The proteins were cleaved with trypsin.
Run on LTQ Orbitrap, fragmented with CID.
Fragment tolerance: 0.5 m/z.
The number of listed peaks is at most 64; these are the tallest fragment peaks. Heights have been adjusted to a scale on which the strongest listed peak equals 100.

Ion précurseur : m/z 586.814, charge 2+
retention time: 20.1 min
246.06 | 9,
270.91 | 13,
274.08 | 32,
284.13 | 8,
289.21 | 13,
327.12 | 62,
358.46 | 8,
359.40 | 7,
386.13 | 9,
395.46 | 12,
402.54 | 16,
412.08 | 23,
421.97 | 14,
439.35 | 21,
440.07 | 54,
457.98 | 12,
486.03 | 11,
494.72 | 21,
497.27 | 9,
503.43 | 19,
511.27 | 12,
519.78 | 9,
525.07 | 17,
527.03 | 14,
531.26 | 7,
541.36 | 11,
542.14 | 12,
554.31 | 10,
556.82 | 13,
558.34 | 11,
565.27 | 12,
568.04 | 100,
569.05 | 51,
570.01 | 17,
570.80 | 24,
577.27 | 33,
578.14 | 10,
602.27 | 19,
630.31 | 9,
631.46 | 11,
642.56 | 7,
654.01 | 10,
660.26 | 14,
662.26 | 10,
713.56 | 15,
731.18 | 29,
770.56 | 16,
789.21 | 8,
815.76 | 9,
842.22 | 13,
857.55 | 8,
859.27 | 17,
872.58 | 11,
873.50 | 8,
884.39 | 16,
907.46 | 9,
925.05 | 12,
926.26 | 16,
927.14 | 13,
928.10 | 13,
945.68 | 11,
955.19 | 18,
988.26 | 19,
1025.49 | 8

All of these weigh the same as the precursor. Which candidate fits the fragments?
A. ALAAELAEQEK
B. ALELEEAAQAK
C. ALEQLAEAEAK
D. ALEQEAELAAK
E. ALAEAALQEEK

Final answer: D, ALEQEAELAAK.

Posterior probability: 0.99
Identified fragments:
y3 289.21
y5 531.26
y6 602.27
y7 731.18
y8 859.27
y9 988.26
y9²⁺ 494.72
b8 884.39
b9 955.19
y3-H2O 270.91
y8-NH3 842.22